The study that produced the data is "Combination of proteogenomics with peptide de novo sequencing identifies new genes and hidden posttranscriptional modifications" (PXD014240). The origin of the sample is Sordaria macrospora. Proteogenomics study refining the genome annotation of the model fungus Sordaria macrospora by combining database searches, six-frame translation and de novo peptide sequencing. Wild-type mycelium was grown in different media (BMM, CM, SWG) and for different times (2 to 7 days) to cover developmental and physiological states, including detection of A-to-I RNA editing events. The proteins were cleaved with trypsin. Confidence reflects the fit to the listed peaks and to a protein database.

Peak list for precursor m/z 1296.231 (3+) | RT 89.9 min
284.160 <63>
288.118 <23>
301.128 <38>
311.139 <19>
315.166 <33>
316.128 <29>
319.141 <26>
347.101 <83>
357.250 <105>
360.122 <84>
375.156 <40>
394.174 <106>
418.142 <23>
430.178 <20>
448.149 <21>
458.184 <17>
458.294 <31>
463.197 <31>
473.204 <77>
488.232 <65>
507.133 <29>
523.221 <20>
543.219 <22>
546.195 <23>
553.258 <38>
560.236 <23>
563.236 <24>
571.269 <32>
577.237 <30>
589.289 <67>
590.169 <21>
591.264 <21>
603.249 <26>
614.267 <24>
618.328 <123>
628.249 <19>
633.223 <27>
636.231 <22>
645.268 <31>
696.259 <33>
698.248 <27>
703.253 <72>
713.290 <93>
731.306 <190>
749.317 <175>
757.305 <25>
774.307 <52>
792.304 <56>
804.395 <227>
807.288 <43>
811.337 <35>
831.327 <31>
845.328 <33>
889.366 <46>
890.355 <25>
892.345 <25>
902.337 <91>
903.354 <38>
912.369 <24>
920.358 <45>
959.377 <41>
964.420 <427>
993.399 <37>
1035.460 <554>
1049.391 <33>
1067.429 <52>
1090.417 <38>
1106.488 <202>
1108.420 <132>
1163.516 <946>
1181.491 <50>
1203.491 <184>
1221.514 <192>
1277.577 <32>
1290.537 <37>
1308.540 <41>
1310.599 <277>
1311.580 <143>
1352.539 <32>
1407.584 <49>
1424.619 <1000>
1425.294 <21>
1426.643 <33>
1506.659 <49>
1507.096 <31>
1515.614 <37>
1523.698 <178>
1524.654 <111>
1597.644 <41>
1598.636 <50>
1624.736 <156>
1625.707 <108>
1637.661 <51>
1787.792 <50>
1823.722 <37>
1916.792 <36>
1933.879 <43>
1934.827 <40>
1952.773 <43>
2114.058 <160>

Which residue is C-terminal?
Lysine (K)

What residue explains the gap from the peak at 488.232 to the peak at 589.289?
The step is 101.057; threonine (T) has residue mass 101.048 and matches it.

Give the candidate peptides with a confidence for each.
LSTADTC(cam)PM(ox)DLSSQNWEFYTVNFGAAC(cam)GEC(cam)TIPK
Confidence: very strong
Alternatives: n/a

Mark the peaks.
1424.619 (y13), 1163.516 (y11), 1035.460 (y9), 964.420 (y8), 1310.599 (y12), 804.395 (y7), 1106.488 (y10), 1221.514 (b11), 731.306 (b7-H2O), 1203.491 (b11-H2O), 1523.698 (y14), 749.317 (b7), 1624.736 (y15), 1108.420 (b10), 618.328 (y5), 357.250 (y3), 360.122 (int(PM(ox)D)), 347.101 (int(C(cam)GE)), 473.204 (int(PM(ox)DL)), 589.289 (b6), 488.232 (b5), 284.160 (b3-H2O), 1637.661 (b15), 1787.792 (y16), 1506.659 (y14-NH3), 1407.584 (y13-NH3), 1952.773 (b17), 1308.540 (b12), 1934.827 (b17-H2O), 1090.417 (b10-H2O), 301.128 (int(NW)), 1290.537 (precursor-NH3+++), 1823.722 (b16), 993.399 (b9), 315.166 (int(TVN)), 571.269 (b6-H2O), 458.294 (y4), 463.197 (int(WEF)), 577.237 (int(NWEF)), 507.133 (int(C(cam)GEC(cam))), 316.128 (int(WE)), 319.141 (int(NFG)), 560.236 (int(PM(ox)DLS)), 288.118 (int(TAD)), 448.149 (int(ADTC(cam))), 311.139 (int(FY))

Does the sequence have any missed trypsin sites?
It has none.

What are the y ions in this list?
y3, y4, y5, y7, y8, y9, y10, y11, y12, y13, y14, y15 and y16.

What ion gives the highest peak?
m/z 1424.619 represents y13, namely the last 13 residues (NFGAACGECTIPK), charge 1+.

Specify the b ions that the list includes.
b5, b6, b7, b9, b10, b11, b12, b15, b16 and b17.